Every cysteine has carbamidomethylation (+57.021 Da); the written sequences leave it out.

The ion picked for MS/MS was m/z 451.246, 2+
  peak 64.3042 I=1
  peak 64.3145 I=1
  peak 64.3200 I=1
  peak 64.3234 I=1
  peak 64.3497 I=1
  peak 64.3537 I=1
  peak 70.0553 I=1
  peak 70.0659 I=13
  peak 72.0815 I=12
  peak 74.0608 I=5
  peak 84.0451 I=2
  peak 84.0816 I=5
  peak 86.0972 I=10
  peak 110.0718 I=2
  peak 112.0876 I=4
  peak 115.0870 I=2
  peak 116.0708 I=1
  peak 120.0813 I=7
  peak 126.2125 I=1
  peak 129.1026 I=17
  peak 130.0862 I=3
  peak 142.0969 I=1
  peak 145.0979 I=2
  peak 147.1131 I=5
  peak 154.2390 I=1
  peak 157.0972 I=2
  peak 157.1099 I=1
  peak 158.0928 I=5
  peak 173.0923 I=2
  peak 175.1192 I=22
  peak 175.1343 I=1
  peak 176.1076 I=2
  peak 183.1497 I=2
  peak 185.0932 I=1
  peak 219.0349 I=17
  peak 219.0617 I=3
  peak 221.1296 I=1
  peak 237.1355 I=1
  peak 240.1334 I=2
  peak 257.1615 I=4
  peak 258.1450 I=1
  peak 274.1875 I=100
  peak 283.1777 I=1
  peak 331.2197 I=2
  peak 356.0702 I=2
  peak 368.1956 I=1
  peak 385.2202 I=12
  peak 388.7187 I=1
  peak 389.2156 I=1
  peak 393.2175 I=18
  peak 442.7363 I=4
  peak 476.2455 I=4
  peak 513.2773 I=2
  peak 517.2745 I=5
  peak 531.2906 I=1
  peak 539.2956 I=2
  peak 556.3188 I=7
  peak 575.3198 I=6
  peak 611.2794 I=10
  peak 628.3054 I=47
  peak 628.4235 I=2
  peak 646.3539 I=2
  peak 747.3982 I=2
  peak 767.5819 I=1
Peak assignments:
ion	m/z
y1 +R	175.1192
y2 +V	274.1875
y3 +D	389.2156
y4 +Q	517.2745
b3 +RLD	385.2202
b4 +Q	513.2773
b5 +D	628.3054
y1-H2O	157.1099
y1-NH3	158.0928
y2-NH3	257.1615
b3-NH3	368.1956
b5-NH3	611.2794
precursor-NH3(2+)	442.7363
immonium V	72.0815
immonium Q-NH3	84.0451
immonium L/I	86.0972
immonium R-NH3	112.0876
Candidate peptides:
1. RLDQDVR (probable)
PTMs: none
Calculated monoisotopic mass: 900.4777 Da
Bond coverage: 4 of 6
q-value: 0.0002
From protein: Leucine-rich PPR motif-containing protein, mitochondrial (bsf, Q9VJ86)
Protein positions: 67-73
Precursor neutral mass: 900.477 Da
Order not fixed by the main ion series: R1-D3

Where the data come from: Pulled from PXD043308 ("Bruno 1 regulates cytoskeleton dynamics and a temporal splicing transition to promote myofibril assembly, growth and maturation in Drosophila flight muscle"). Sample organism: Drosophila melanogaster. Sample details: material: flight muscle. Digested with trypsin. Fragmentation was carried out by HCD, with Q Exactive HF as the instrument.